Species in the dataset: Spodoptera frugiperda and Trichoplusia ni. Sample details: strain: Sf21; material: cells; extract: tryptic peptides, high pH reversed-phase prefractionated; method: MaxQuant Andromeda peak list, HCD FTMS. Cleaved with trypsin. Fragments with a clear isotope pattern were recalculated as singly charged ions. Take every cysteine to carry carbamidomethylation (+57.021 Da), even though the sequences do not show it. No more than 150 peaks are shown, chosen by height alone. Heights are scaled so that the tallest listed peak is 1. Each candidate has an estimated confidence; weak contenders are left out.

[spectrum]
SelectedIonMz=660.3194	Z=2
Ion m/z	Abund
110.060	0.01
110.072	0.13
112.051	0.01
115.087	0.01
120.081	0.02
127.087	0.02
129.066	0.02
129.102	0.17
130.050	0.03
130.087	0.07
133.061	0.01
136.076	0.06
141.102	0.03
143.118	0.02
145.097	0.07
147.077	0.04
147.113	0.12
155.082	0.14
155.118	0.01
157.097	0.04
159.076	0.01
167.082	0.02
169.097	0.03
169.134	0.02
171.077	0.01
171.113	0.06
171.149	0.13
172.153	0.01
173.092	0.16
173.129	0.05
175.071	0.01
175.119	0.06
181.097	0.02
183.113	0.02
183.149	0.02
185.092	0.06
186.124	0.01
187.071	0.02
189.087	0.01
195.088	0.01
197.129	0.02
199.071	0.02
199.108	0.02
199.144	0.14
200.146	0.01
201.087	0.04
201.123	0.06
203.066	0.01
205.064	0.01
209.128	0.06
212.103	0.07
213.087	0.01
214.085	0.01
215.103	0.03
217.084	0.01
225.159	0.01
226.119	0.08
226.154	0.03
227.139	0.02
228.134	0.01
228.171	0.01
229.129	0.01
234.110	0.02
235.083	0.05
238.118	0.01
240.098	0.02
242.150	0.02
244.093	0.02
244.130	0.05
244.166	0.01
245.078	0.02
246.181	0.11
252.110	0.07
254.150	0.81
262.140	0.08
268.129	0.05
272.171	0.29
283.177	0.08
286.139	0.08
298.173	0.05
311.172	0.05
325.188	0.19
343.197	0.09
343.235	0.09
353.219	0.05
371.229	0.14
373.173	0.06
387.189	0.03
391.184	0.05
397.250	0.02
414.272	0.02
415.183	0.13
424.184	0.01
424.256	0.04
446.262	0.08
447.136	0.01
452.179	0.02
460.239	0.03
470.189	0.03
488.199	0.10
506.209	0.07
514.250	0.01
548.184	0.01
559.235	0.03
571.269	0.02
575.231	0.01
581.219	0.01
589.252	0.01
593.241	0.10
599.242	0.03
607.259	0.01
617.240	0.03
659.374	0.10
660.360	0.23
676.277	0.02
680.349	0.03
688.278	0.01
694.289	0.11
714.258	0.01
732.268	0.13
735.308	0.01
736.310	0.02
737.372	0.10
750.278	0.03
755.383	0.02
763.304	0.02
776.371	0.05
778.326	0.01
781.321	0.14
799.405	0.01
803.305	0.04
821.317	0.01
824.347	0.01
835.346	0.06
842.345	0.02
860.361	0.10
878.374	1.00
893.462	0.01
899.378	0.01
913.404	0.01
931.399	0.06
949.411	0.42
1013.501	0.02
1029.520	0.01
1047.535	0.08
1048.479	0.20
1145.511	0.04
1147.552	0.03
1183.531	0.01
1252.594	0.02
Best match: ATVVAPSTSDEDK
Posterior probability: 99%
Modifications: none
Theoretical neutral mass: 1318.6252 Da
Precursor error: -0.8 ppm
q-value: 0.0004
Precursor neutral mass: 1318.624 Da
Identified fragments:
mz,ion
129.102,y(1)-H2O
130.087,y(1)-NH3
141.102,internal-AP-CO
143.118,internal-VA-CO
145.097,a(2)
147.113,y(1)
155.082,b(2)-H2O
157.097,internal-PS-CO
167.082,internal-PS-H2O
169.097,internal-AP
171.077,internal-ST-H2O
171.113,internal-VA
171.149,internal-VV-CO
172.153,internal-VV-CO+i
173.092,b(2)
173.129,internal-TV-CO
175.071,internal-SD-CO
183.113,internal-TV-H2O
185.092,internal-PS
189.087,internal-ST
199.144,internal-VV
200.146,internal-VV+i
201.123,internal-TV
203.066,internal-SD
217.084,internal-DE-CO
244.130,y(2)-H2O
244.166,a(3)
245.078,internal-DE
254.150,b(3)-H2O
262.140,y(2)
268.129,internal-PST-H2O
286.139,internal-PST
343.235,a(4)
353.219,b(4)-H2O
371.229,b(4)
373.173,y(3)-H2O
391.184,y(3)
424.256,b(5)-H2O
447.136,internal-SDED
488.199,y(4)-H2O
506.209,y(4)
575.231,y(5)-H2O
593.241,y(5)
617.240,internal-PSTSDE
676.277,y(6)-H2O
694.289,y(6)
763.304,y(7)-H2O
781.321,y(7)
860.361,y(8)-H2O
878.374,y(8)
931.399,y(9)-H2O
949.411,y(9)
1048.479,y(10)
1147.552,y(11)